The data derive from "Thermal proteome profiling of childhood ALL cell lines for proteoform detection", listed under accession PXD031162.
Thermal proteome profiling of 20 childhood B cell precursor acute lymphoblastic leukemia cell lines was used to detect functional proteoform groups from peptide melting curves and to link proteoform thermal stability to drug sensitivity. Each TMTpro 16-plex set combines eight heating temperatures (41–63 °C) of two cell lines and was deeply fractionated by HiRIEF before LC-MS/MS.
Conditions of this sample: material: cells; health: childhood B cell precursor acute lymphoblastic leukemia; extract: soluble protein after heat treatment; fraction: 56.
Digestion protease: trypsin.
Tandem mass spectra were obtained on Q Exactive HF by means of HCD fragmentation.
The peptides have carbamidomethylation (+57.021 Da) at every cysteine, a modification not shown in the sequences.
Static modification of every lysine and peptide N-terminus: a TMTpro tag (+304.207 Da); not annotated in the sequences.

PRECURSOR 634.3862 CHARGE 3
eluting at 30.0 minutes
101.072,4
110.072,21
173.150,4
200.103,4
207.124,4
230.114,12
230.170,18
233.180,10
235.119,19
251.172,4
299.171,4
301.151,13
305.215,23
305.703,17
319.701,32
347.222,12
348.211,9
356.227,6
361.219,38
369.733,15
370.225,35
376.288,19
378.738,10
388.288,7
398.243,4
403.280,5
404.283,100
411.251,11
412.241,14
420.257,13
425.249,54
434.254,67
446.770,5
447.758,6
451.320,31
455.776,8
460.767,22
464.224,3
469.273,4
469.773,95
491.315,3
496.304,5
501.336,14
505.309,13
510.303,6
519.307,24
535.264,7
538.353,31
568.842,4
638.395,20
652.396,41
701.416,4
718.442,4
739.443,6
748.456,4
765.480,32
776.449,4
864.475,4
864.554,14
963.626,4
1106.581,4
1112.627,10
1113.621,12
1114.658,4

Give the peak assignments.
ion	m/z
imm Q	101.072
imm H	110.072
internal QA	200.103
internal PH-CO	207.124
internal TQ	230.114
internal PH	235.119
internal QAV	299.171
internal TQA	301.151
cleaved tag	305.215
b3++	319.701
b4-H2O++	361.219
b4++	370.225
a1	376.288
internal QAVV	398.243
b1	404.283
b5-H2O++	425.249
b5++	434.254
y1	451.320
b6-H2O++	460.767
internal PHTQ	464.224
b6++	469.773
b2	501.336
b7-H2O++	510.303
b7++	519.307
internal PHTQA	535.264
y2	538.353
b8++	568.842
b3	638.395
y3	652.396
b4	739.443
y4-NH3	748.456
y4	765.480
y5	864.554

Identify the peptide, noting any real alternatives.
VPHTQAVVLNSK (99%)

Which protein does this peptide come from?
Phosphatidylinositol 4-kinase beta (PI4KB, Q9UBF8), residues 381 to 392.

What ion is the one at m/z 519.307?
mz=519.307; ion=b7++; description=the first 7 residues (VPHTQAV), charge 2+